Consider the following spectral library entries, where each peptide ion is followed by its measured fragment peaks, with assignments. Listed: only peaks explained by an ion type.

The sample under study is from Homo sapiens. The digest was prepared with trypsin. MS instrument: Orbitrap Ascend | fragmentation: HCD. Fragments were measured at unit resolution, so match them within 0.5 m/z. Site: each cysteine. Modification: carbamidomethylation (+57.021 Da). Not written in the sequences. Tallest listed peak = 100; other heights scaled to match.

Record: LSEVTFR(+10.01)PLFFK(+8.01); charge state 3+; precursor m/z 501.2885
'137.08','25' y1-H2O; '155.07','26' y1; '173.13','14' a2; '183.06','11' b2-H2O; '201.13','20' b2;
'284.12','6' y2-H2O; '302.20','19' y2; '312.14','10' b3-H2O; '449.16','9' y3; '518.38','7' b9-H2O 2+;
'537.33','19' y8 2+; '586.74','30' y9 2+; '651.36','38' y10 2+; '659.46','12' y5; '694.91','100' y11 2+;
'825.59','8' y6; '972.63','13' y7; '1073.63','29' y8; '1172.66','14' y9
Confidence: almost certain

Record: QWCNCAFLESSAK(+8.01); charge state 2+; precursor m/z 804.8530
'155.11','24' y1; '287.06','31' a2; '297.07','15' b2-H2O; '298.06','24' b2-NH3; '315.08','84' b2;
'400.21','31' y4; '458.19','18' b3-NH3; '475.20','15' b3; '529.32','33' y5; '642.32','35' y6;
'732.28','17' b5-NH3; '789.42','42' y7; '790.38','21' y7 isotope; '795.92','100' precursor-H2O 2+; '802.28','17' b6-H2O;
'860.52','30' y8; '1020.59','16' y9; '1134.55','39' y10; '1294.56','47' y11
Confidence: almost certain

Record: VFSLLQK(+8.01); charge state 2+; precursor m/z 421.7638
'120.07','100' Imm-F; '137.14','15' y1-H2O; '155.03','11' y1; '219.13','44' a2; '247.15','17' b2;
'265.18','14' y2-H2O; '283.16','16' y2; '334.17','9' b3; '396.25','18' y3; '509.33','10' y4;
'596.39','54' y5; '743.50','34' y6
Confidence: almost certain

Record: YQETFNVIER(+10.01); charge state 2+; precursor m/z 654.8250
'185.11','8' y1; '275.08','11' b2-NH3; '292.09','20' b2; '296.16','2' y2-H2O; '314.18','6' y2;
'421.20','6' b3; '427.25','12' y3; '526.34','7' y4; '564.33','10' y9-H2O 2+; '573.28','2' y9 2+;
'640.40','16' y5; '645.97','4' precursor-H2O 2+; '651.42','4' b5-H2O; '787.50','22' y6; '870.51','2' y7-H2O;
'888.55','42' y7; '999.60','13' y8-H2O; '1017.54','100' y8; '1018.54','4' y8 isotope; '1128.59','20' y9-NH3;
'1145.63','4' y9
Confidence: almost certain